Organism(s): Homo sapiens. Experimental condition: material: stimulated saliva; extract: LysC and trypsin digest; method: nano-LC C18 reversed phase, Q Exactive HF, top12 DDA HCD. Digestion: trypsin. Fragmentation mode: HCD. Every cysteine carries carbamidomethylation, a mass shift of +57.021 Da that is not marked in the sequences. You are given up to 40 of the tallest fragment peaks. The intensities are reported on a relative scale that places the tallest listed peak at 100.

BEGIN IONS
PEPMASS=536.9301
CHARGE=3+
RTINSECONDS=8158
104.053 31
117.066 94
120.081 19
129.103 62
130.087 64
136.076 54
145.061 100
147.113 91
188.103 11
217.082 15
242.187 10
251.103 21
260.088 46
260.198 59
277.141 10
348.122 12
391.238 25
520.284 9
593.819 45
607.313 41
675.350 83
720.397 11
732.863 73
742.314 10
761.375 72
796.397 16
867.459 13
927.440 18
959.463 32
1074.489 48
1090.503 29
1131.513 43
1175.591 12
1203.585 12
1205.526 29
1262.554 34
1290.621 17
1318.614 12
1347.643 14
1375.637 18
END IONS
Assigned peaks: y1 (147.113); y2 (260.198); y3 (391.238); y4 (520.284); y5 (607.313); y6 (720.397); y7 (867.459); y9(2+) (593.819); y10(2+) (675.350); y11(2+) (732.863); y12(2+) (761.375); b2 (145.061); b3 (260.088); b6 (742.314); y1-H2O (129.103); y1-NH3 (130.087); y2-H2O (242.187); a2 (117.066); internal SE (217.082); internal SEM (348.122); immonium M (104.053); immonium F (120.081); immonium Y (136.076)
Proposed peptides:
1. SGDYYRFLSEMLK, 0.99
Formula: C73H109N17O22S
Theoretical neutral mass: 1607.7654 Da
Precursor mass error: +1.9 ppm
Bonds covered: 11 of 12
Protein: Desmoplakin (DSP, P15924)
Measured neutral mass: 1607.768 Da